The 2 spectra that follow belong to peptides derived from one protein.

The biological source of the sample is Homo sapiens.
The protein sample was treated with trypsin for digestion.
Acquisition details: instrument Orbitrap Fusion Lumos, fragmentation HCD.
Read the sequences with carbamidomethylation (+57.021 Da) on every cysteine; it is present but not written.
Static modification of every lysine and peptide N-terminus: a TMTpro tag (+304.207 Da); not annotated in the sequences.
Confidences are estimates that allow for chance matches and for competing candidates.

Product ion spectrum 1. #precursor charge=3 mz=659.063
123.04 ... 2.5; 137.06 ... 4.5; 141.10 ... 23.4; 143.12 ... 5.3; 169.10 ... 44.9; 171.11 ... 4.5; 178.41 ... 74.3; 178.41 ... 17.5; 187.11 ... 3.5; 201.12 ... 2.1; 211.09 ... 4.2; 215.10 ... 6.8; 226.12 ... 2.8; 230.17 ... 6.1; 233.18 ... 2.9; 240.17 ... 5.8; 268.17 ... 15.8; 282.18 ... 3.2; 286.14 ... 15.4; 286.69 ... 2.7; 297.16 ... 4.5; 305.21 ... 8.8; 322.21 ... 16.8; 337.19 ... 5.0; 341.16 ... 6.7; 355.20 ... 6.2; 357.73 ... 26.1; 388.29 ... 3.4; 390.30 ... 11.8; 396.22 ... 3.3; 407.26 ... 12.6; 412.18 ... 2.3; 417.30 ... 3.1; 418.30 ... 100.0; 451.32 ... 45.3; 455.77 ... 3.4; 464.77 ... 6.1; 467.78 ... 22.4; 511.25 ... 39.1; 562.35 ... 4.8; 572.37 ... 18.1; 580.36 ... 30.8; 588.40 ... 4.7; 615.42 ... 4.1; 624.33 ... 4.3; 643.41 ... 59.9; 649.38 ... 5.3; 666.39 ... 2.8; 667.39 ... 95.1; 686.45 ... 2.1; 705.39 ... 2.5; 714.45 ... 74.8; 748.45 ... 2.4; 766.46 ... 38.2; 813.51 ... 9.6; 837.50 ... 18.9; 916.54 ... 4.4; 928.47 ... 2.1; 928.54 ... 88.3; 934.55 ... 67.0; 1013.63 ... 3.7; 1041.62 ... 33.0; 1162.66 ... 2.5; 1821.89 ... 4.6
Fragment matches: 451.32 y1 +K, 580.36 y2 +E, 667.39 y3 +S, 766.46 y4 +V, 837.50 y5 +A, 934.55 y6 +P, 467.78 y6++, 1162.66 y8 +DL, 418.30 b1 +L, 572.37 b3 +PG, 643.41 b4 +A, 714.45 b5 +A, 813.51 b6 +V, 928.54 b7 +D, 1041.62 b8 +L, 562.35 y2-H2O, 649.38 y3-H2O, 748.45 y4-H2O, 916.54 y6-H2O, 390.30 a1, 615.42 a4, 686.45 a5, 1013.63 a8, 141.10 internal-PA-CO, 143.12 internal-AV-CO, 169.10 internal-PA, 171.11 internal-AV, 187.11 internal-VS, 215.10 internal-VD, 226.12 internal-PGA, 268.17 internal-PAV, 282.18 internal-LPA, 286.14 internal-AVD, 297.16 internal-PGAA, 355.20 internal-PAVS, 396.22 internal-PGAAV, 511.25 internal-PGAAVD, 305.21 tag ion
Top candidate: LPGAAVDLPAVSEK
How sure: confident, 99%
Close rivals: nothing close

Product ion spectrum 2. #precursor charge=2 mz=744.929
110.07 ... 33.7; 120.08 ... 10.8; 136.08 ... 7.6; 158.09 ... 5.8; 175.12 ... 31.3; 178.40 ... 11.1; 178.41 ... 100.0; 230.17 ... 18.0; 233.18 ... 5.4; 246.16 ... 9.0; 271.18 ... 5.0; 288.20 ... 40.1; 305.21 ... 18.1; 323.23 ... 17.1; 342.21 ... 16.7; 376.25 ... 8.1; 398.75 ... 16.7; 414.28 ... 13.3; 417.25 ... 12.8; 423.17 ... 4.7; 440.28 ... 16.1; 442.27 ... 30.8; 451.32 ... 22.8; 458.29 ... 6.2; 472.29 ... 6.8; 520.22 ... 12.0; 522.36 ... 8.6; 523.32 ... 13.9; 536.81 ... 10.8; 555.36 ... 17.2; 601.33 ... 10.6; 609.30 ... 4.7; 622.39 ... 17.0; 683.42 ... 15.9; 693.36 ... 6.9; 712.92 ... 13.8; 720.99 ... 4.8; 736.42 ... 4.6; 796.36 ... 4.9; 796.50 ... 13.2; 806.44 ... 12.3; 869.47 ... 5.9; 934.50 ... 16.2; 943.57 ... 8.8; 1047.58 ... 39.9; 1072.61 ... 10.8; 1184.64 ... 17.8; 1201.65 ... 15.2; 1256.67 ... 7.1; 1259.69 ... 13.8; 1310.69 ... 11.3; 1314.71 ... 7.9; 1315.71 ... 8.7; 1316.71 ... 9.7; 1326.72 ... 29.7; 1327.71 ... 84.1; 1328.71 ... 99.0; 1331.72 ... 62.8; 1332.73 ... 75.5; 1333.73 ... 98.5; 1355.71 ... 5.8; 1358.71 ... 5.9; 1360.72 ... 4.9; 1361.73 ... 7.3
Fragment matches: 175.12 y1 +R, 288.20 y2 +L, 417.25 y3 +E, 693.36 y5 +FE, 806.44 y6 +L, 934.50 y7 +Q, 1047.58 y8 +L, 442.27 b1 +H, 555.36 b2 +L, 683.42 b3 +Q, 796.50 b4 +L, 398.75 b4++, 943.57 b5 +F, 472.29 b5++, 1072.61 b6 +E, 536.81 b6++, 1201.65 b7 +E, 601.33 b7++, 158.09 y1-NH3, 271.18 y2-NH3, 414.28 a1, 736.42 parent-NH3++, 110.07 imm(H), 120.08 imm(F), 305.21 tag ion
Top candidate: HLQLFEELR
How sure: confident, 99%
Close rivals: nothing close

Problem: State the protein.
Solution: Pyruvate kinase PKM (PKM, P14618).

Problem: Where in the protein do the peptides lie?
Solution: LPGAAVDLPAVSEK (211-224), HLQLFEELR (391-399).

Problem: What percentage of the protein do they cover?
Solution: 4%, that is 23 of 531 residues.